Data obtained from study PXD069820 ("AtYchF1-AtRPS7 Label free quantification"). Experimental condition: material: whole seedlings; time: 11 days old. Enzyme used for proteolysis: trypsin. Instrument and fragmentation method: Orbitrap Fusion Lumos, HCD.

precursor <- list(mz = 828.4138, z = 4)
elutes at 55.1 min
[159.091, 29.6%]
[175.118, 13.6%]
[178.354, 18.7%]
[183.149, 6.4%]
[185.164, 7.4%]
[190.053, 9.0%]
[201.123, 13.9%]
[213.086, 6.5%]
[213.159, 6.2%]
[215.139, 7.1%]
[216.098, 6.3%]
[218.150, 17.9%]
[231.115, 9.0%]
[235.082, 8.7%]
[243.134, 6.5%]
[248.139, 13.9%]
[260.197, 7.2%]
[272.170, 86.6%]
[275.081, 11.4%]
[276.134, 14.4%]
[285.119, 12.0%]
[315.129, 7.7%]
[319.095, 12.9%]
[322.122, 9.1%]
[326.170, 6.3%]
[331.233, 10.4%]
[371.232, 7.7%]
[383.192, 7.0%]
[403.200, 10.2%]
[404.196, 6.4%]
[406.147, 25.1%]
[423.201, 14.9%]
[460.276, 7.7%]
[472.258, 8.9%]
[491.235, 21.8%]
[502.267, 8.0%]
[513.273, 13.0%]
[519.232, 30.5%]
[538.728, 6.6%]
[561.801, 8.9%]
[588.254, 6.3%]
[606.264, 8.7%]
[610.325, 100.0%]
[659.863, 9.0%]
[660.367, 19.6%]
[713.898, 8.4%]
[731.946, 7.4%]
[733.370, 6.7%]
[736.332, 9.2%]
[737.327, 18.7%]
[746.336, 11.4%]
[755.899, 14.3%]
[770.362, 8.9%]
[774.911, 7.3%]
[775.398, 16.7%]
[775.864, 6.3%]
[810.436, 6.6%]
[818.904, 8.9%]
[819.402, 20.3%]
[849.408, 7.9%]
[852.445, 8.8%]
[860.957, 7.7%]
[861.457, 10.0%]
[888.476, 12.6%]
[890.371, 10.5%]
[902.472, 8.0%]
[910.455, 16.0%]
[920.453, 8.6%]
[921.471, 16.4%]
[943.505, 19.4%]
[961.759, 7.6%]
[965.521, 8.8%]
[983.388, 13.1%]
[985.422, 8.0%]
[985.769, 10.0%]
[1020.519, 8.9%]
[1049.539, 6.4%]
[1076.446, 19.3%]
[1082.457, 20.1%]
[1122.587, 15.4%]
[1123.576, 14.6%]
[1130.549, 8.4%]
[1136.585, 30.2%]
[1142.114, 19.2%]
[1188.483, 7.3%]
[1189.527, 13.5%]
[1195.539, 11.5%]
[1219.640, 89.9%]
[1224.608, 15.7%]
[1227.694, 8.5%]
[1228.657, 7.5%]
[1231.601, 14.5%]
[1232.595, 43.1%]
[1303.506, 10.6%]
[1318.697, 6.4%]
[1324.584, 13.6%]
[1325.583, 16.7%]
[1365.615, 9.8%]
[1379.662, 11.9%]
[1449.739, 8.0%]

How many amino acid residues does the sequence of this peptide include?
A total of 29 residues.

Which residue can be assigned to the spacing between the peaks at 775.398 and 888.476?
The residue matching the gap of 113.078 is leucine or isoleucine (L/I), residue mass 113.084.

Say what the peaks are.
y1 175.12, y6 660.37, y7 775.40, y8 888.48, y9++ 513.27, y10 1122.59, y10++ 561.80, y11 1219.64, y11++ 610.33, y12 1318.70, y12++ 659.86, y13 1449.74, y14++ 774.91, y15++ 810.44, y16++ 860.96, b2 275.08, b7 890.37, b8 1076.45, b8++ 538.73, b9 1189.53, b12++ 746.34, y16-NH3++ 852.45, b12-H2O++ 737.33, int(VTAV) 371.23, int(TAVM) 403.20, int(HIDG) 423.20, imm W 159.09, y16++ isotope 861.46

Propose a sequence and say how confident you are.
NC(cam)TQKEEWISNTVTAVMVPPHIDGSEIVR
Probability correct: 0.99

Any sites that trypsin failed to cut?
It contains 1, located after K5.

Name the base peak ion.
The peak at m/z 610.325 is assigned to y11++, which represents the last 11 residues (PPHIDGSEIVR), charge 2+.